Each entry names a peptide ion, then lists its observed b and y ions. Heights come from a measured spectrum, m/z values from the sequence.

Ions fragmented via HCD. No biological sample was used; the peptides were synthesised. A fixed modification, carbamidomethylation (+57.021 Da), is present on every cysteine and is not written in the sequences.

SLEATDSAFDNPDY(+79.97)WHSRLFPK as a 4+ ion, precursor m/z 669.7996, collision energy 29
147.113 6 = y1
201.123 44 = b2
244.166 35 = y2
330.166 12 = b3
391.234 5 = y3
401.203 4 = b4
502.251 3 = b5
509.238 34 = y11(3+)
617.278 4 = b6
657.313 14 = y9(2+)
704.310 6 = b7
714.827 13 = y10(2+)
747.451 10 = y6
759.332 3 = y18(3+)
763.353 100 = y11(2+)
775.347 7 = b8
820.375 32 = y12(2+)
877.888 41 = y13(2+)
884.510 7 = y7
951.422 33 = y14(2+)
986.941 15 = y15(2+)
1030.457 9 = y16(2+)
1070.589 4 = y8
1087.970 6 = y17(2+)
1138.494 6 = y18(2+)

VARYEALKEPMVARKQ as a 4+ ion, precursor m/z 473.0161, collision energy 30
147.076 31 = y1
171.113 4 = b2
251.658 8 = y4(2+)
275.171 4 = y2
301.193 12 = y5(2+)
310.164 8 = b5(2+)
327.214 4 = b3
345.682 8 = b6(2+)
362.874 12 = y9(3+)
366.713 4 = y6(2+)
386.549 15 = b10(3+)
400.569 8 = y10(3+)
415.239 88 = y7(2+)
424.248 19 = y11(3+)
431.272 12 = y3
466.272 4 = b8(2+)
467.262 8 = y12(3+)
479.761 15 = y8(2+)
490.277 4 = b4
502.310 100 = y4
530.793 54 = b9(2+)
543.808 38 = y9(2+)
573.651 8 = y14(3+)
579.319 54 = b10(2+)
581.663 12 = b15(3+)
597.330 62 = y15(3+)
600.350 12 = y10(2+)
601.378 65 = y5
619.320 31 = b5
635.869 8 = y11(2+)
644.840 35 = b11(2+)
690.357 42 = b6
732.419 12 = y6
803.441 42 = b7
829.471 35 = y7
931.536 8 = b8
958.514 8 = y8
1060.579 4 = b9

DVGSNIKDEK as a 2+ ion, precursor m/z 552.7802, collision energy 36
147.113 14 = y1
215.103 34 = b2
272.124 12 = b3
276.155 31 = y2
359.156 2 = b4
373.706 3 = y6(2+)
391.182 18 = y3
417.222 4 = y7(2+)
445.733 20 = y8(2+)
473.199 4 = b5
495.267 6 = y9(2+)
519.277 28 = y4
586.283 5 = b6
632.361 12 = y5
714.378 4 = b7
746.404 14 = y6
829.405 15 = b8
833.436 15 = y7
890.458 100 = y8
958.448 2 = b9

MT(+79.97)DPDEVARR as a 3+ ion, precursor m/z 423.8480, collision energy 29
175.119 6 = y1
251.166 3 = y4(2+)
315.688 15 = y5(2+)
373.201 2 = y6(2+)
421.728 100 = y7(2+)
479.241 8 = y8(2+)
745.395 1 = y6

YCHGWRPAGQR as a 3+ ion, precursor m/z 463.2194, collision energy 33
175.119 9 = y1
264.648 3 = y5(2+)
324.101 4 = b2
342.699 3 = y6(2+)
360.199 3 = y3
430.685 2 = b6(2+)
431.236 2 = y4
435.738 9 = y7(2+)
461.160 2 = b3
464.249 70 = y8(2+)
528.289 21 = y5
532.779 100 = y9(2+)
612.794 46 = y10(2+)

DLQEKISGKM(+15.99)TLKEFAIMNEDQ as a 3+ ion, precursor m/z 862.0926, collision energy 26
147.076 100 = y1
229.118 12 = b2
262.103 44 = y2
357.177 12 = b3
486.219 12 = b4
505.189 12 = y4
636.229 12 = y5
727.398 12 = b6
882.964 12 = b15(2+)
918.482 50 = b16(2+)
975.024 75 = b17(2+)
1040.544 44 = b18(2+)
1097.566 25 = b19(2+)
1162.087 25 = b20(2+)
1219.601 31 = b21(2+)

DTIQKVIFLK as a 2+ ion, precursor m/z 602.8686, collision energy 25
147.113 70 = y1
217.082 29 = b2
260.197 42 = y2
330.166 17 = b3
343.198 3 = b6(2+)
399.740 3 = b7(2+)
407.265 51 = y3
438.289 15 = y7(2+)
458.225 16 = b4
473.274 17 = b8(2+)
494.831 79 = y8(2+)
520.349 34 = y4
529.816 4 = b9(2+)
545.355 100 = y9(2+)
586.320 7 = b5
619.418 45 = y5
685.388 30 = b6
747.513 66 = y6
798.472 41 = b7
875.571 79 = y7
945.540 40 = b8
988.655 20 = y8
1058.625 37 = b9

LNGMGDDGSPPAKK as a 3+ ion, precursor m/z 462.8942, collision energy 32
147.113 25 = y1
222.152 2 = y4(2+)
228.134 19 = b2
270.679 28 = y5(2+)
275.208 12 = y2
285.156 9 = b3
342.706 2 = y7(2+)
346.245 4 = y3
400.219 9 = y8(2+)
443.298 43 = y4
457.733 4 = y9(2+)
473.218 2 = b5
486.243 17 = y10(2+)
540.350 100 = y5
551.763 8 = y11(2+)
580.274 18 = y12(2+)
588.245 3 = b6
627.382 8 = y6
637.296 8 = y13(2+)
684.404 20 = y7
760.293 3 = b8
799.431 16 = y8
914.458 8 = y9
971.479 36 = y10

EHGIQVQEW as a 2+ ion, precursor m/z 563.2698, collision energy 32
205.097 100 = y1
267.109 27 = b2
283.140 10 = b5(2+)
324.130 29 = b3
334.140 14 = y2
437.214 41 = b4
565.273 77 = b5
664.341 76 = b6
792.400 43 = b7
921.442 31 = b8

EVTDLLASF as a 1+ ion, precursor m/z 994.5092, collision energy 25
166.086 2 = y1
229.118 8 = b2
253.118 7 = y2
324.155 3 = y3
330.166 23 = b3
437.239 8 = y4
445.193 39 = b4
550.324 6 = y5
558.277 100 = b5
671.361 97 = b6
742.398 90 = b7
766.398 6 = y7
829.430 34 = b8

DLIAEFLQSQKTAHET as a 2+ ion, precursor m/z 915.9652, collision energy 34
229.118 100 = b2
342.202 66 = b3
386.167 25 = y3
413.239 25 = b4
457.204 6 = y4
542.282 14 = b5
558.252 9 = y5
571.794 2 = y10(2+)
645.328 3 = y11(2+)
686.347 8 = y6
689.350 8 = b6
709.849 1 = y12(2+)
745.368 3 = y13(2+)
791.915 2 = b14(2+)
801.910 2 = y14(2+)
802.435 4 = b7
814.405 2 = y7
856.436 2 = b15(2+)
901.437 12 = y8
1029.496 5 = y9

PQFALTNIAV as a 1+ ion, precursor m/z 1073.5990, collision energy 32
226.119 81 = b2
373.187 70 = b3
444.224 100 = b4
557.308 46 = b5
658.356 22 = b6
772.399 40 = b7
885.483 32 = b8
956.520 8 = b9